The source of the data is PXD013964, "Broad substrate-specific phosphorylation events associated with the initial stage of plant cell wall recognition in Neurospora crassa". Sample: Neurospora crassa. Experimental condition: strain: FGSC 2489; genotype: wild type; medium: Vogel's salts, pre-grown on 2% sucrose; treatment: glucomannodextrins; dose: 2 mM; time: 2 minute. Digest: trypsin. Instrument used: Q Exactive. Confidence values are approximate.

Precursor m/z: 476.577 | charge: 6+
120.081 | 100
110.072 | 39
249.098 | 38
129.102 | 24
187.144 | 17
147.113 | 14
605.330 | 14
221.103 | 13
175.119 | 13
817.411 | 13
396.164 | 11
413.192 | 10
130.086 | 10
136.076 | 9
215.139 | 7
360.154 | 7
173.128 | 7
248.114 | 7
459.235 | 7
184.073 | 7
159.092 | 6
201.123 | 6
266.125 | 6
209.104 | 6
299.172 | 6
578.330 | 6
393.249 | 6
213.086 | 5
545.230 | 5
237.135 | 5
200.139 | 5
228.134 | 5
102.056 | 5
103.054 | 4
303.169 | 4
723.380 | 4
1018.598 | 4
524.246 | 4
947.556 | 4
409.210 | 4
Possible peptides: {"QHFPGFEHGSIFSEVHALTKPDFVK": "good, 90%"}
Modifications: none
Formula: C134H192N34O36
Monoisotopic mass: 2853.4238 Da
Matched intensity: 78%
Bonds covered: 8 of 24
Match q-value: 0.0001
Stretches of unproven order: Q1-H2, P4-V15, L18-K20, P21-D22, F23-V24
Interpreted peaks: 147.113 is y1; 393.249 is y3; 605.330 is y5; 303.169 is y5++; 947.556 is y8; 1018.598 is y9; 578.330 is y10++; 266.125 is b2; 413.192 is b3; 129.102 is y1-H2O; 130.086 is y1-NH3; 248.114 is b2-H2O; 249.098 is b2-NH3; 396.164 is b3-NH3; 173.128 is int(SI-CO); 187.144 is int(LT-CO); 201.123 is int(SI); 209.104 is int(HA); 213.086 is int(PD); 215.139 is int(LT); 237.135 is int(VH); 360.154 is int(PDF); 102.056 is imm E; 110.072 is imm H; 120.081 is imm F